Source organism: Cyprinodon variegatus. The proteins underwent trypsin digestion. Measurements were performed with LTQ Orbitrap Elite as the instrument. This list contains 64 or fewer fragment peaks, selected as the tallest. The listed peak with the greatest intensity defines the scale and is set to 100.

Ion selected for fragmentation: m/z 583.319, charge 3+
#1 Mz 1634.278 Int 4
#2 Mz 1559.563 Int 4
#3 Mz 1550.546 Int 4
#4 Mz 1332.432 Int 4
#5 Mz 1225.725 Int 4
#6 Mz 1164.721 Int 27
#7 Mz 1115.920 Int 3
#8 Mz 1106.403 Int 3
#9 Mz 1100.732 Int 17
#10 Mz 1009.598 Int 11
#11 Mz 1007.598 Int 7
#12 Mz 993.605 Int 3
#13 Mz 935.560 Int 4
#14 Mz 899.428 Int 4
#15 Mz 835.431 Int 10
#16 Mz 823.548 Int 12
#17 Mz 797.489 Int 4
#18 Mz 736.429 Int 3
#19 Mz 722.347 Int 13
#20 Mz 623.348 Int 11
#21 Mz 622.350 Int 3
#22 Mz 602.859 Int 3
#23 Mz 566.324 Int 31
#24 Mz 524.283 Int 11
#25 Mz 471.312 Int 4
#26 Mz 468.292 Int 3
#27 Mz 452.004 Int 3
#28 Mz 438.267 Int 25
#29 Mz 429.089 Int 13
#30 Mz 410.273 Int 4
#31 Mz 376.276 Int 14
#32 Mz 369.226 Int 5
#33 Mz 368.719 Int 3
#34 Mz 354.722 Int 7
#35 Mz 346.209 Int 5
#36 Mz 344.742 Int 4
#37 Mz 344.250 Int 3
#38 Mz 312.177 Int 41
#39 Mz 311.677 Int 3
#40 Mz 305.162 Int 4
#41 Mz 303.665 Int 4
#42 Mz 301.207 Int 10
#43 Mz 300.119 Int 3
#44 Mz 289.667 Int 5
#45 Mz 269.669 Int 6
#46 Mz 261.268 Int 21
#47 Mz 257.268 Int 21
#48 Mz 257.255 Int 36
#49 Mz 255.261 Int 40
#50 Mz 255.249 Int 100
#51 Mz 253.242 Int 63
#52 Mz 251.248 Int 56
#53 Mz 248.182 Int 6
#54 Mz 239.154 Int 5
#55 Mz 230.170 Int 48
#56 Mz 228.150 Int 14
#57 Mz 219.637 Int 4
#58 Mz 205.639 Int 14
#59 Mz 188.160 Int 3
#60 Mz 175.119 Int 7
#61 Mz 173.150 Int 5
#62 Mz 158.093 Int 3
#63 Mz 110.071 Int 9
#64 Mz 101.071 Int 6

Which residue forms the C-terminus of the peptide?
The residue is arginine (R).

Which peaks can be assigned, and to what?
101.071 is imm Q, 110.071 is imm H, 158.093 is y1-NH3, 175.119 is y1, 219.637 is b2^2, 230.170 is tag ion, 301.207 is b1, 303.665 is b4-NH3^2, 305.162 is y2-NH3, 312.177 is b4^2, 368.719 is b5^2, 410.273 is a2, 438.267 is b2, 524.283 is y4, 566.324 is b3, 623.348 is b4, 722.347 is y6-CH4SO, 736.429 is b5, 835.431 is y7-CH4SO, 899.428 is y7

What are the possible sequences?
[TMT6plex]-AHQGLLLM[Oxidation]DTTFR (99%)